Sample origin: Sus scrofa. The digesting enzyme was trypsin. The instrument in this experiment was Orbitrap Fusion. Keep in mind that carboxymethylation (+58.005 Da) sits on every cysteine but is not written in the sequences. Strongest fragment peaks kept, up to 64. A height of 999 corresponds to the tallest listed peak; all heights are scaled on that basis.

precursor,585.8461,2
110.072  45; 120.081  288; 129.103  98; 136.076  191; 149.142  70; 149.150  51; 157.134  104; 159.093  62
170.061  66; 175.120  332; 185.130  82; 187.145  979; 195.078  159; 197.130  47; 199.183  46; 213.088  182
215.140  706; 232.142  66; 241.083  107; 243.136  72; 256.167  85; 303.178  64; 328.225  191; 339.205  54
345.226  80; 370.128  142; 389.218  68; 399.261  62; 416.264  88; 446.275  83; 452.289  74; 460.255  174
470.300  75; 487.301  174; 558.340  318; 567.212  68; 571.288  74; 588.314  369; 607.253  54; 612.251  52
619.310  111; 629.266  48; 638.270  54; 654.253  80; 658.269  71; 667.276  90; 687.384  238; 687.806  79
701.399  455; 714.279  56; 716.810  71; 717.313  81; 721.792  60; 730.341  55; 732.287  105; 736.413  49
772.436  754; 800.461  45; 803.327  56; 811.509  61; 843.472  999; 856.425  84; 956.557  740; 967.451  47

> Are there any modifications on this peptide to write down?
No, none.

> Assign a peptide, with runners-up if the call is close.
TLLAAIQAVDR [99%]

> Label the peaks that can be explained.
843.472 y8
187.145 a2
772.436 y7
956.557 y9
215.140 b2
701.399 y6
588.314 y5
175.120 y1
328.225 b3
460.255 y4
157.134 LA-CO internal
256.167 LAA internal
185.130 LA internal
470.300 b5
452.289 b5-H2O
571.288 y5-NH3
389.218 y3
399.261 b4
197.130 b2-H2O

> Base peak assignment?
Ion y8 is the peak at m/z 843.472: the last 8 residues (AAIQAVDR), charge 1+.

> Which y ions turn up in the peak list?
y1, y3, y4, y5, y6, y7, y8 and y9.